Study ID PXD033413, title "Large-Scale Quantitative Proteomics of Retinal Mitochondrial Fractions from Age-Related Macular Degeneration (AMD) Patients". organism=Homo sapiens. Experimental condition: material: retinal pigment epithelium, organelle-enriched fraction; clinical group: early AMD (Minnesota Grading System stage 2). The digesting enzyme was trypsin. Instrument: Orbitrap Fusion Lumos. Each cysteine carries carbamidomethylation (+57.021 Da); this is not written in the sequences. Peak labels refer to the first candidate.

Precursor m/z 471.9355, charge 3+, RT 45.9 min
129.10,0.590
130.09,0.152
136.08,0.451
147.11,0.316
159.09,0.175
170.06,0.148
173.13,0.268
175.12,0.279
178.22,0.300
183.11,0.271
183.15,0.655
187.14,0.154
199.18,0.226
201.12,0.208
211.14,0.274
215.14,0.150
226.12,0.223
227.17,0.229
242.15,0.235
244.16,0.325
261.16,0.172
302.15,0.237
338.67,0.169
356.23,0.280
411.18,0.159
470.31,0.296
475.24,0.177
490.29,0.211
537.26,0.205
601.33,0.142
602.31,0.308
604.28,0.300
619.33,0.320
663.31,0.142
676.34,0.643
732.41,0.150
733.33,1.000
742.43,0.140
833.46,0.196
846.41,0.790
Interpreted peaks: y1 at 147.11; y4 at 490.29; y5 at 619.33; y6 at 732.41; y7 at 833.46; b3 at 356.23; y1-H2O at 129.10; y1-NH3 at 130.09
Rank 1: KINPQTLETLEK, probability 99%
Modifications: none
Theoretical neutral mass: 1412.7875 Da
Precursor mass error: -2.0 ppm
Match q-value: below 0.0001
Source protein: Beta,beta-carotene 15,15'-dioxygenase (BCO1, Q9HAY6)
Residues whose order the peaks leave open: K1-N3, P4-Q5, T9-E11